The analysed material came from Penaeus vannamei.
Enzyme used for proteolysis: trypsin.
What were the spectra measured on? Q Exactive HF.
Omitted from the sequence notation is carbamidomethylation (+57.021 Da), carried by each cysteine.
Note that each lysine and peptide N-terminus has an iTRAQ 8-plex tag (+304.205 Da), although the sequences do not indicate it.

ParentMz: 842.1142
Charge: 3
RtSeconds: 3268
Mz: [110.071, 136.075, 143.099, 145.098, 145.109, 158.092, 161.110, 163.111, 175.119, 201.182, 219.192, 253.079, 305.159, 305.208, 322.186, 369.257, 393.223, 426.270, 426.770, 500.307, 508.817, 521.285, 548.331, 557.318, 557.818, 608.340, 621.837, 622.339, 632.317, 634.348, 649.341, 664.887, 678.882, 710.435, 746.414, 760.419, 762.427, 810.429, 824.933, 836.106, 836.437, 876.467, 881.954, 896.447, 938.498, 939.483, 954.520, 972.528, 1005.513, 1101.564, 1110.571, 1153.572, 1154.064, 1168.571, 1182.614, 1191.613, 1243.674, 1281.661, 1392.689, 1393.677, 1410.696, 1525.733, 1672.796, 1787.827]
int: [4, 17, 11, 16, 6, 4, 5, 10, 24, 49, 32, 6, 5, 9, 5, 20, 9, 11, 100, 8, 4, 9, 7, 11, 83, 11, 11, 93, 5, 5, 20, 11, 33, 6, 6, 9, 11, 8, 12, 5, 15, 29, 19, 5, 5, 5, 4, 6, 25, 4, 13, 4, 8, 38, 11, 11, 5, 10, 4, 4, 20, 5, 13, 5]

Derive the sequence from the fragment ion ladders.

Neutral precursor mass: 2523.321 Da, from m/z 842.1142 at charge 3+.

y ions: C-terminus first, starting mass water plus a proton (19.018):
y1 175.119: +156.101 = R
y2 322.186: +147.067 = F
y3 393.223: +71.037 = A
y4 521.285: +128.062 = Q
y5 649.341: +128.056 = Q
y6 762.427: +113.086 = L/I
y7 876.467: +114.040 = N
y8 1005.513: +129.046 = E
y9 1168.571: +163.058 = Y
y10 1281.661: +113.090 = L/I
y11 1410.696: +129.035 = E
y12 1525.733: +115.037 = D
y13 1672.796: +147.063 = F
y14 1787.827: +115.031 = D
The gap from the last y ion to the whole peptide (MH+) is 736.50, which corresponds to K(+304.21) with the terminal +304.21

The peptide KDFDEIYENIQQAFR is the match, with a theoretical mass of 2523.322 Da. The steps do not tell L from I, so the letters chosen there are not shown by the ladders.

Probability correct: 0.99
Peaks accounted for: immonium Y = 136.075, y_1-NH3 = 158.092, y_1 = 175.119, y_2-NH3 = 305.159, y_2 = 322.186, b_1^2 = 369.257, y_3 = 393.223, b_2^2 = 426.770, b_3^2 = 500.307, y_4 = 521.285, b_4^2 = 557.818, b_5^2 = 622.339, y_5-NH3 = 632.317, y_5 = 649.341, b_6^2 = 678.882, b_7^2 = 760.419, y_6 = 762.427, b_8^2 = 824.933, prec-H2O^3 = 836.106, prec-NH3^3 = 836.437, y_7 = 876.467, b_9^2 = 881.954, b_10^2 = 938.498, y_8 = 1005.513, y_9 = 1168.571, b_5 = 1243.674, y_10 = 1281.661, y_11-H2O = 1392.689, y_11-NH3 = 1393.677, y_11 = 1410.696, y_12 = 1525.733, y_13 = 1672.796, y_14 = 1787.827